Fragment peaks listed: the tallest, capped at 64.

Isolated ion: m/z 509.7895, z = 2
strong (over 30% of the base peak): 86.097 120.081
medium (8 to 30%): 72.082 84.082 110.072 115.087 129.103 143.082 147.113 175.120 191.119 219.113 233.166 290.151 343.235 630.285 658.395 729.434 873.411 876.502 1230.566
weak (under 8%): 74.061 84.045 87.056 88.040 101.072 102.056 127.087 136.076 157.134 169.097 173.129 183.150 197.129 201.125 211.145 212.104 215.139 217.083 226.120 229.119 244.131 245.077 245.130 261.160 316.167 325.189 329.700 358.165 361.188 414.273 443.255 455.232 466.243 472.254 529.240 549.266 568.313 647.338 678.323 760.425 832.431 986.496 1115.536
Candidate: AAFAFPAPVK (prob. 0.99)
Modified residues: none
Elemental formula: C51H75N11O11
Mass error: -0.3 ppm
Explained intensity: 41%
Backbone bonds with an ion: 6 of 9
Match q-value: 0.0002
Order not shown by the fragments: F5-P6, P8-V9
Fragment annotation: 72.082 [Imm-V], 84.082 [Imm-K-NH3], 115.087 [a2], 120.081 [Imm-F], 129.103 [y1-H2O], 143.082 [b2], 147.113 [y1], 290.151 [b3], 316.167 [int(AFP)], 329.700 [y6²⁺], 343.235 [y3], 361.188 [b4], 414.273 [y4], 658.395 [y6], 729.434 [y7], 876.502 [y8]

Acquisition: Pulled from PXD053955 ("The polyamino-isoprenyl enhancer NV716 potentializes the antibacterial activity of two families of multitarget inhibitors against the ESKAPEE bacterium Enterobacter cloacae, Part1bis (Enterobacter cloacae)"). Biological source: Enterobacter cloacae. The sample: strain: ATCC 23355; material: cell lysate; extract: streptavidin enrichment of click-labelled proteins. Peptides were produced with trypsin as the protease. The data come from Q Exactive Plus. Where isotope peaks gave a fragment's charge, it was converted to its singly charged m/z.